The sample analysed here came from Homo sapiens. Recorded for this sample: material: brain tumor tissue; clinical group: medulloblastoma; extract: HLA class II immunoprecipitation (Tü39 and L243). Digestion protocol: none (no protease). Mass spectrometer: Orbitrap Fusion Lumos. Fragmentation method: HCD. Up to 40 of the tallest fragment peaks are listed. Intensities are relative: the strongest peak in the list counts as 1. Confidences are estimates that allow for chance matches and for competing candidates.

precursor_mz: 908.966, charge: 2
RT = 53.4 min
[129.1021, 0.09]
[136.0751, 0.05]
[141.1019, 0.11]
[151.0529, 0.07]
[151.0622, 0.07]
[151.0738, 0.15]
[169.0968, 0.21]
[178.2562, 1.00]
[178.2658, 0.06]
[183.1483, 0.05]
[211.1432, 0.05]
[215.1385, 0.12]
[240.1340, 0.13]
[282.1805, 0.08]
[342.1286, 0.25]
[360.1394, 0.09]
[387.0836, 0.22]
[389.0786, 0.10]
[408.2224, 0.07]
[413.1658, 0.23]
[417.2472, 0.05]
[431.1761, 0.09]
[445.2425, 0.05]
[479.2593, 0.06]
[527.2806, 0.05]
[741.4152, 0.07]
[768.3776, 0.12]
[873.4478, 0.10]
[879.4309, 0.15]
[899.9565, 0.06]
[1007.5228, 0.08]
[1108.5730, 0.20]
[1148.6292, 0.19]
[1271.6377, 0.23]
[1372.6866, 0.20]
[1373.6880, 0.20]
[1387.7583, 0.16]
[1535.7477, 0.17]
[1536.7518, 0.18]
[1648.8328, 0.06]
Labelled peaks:
879.4309 → y7
1007.5228 → y8
1108.5730 → y9
1271.6377 → y10
1372.6866 → y11
1535.7477 → y12
768.3776 → y12^2
1648.8328 → y13
873.4478 → y14^2
169.0968 → b2
282.1805 → b3
445.2425 → b4
141.1019 → a2
417.2472 → a4
899.9565 → precursor-H2O^2
136.0751 → Imm-Y
1373.6880 → y11 13C
1536.7518 → y12 13C
Best hit: APIYTYTKNFRLSQD
Est. probability: 99%
Competing matches: none
PTMs: none
Elemental formula: C83H125N21O25
Calculated mass: 1815.9155 Da
Explained intensity: 40%
Backbone bonds with an ion: 8 of 14
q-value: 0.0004
Source protein: 72 kDa type IV collagenase (MMP2, P08253)
Residues: 422-436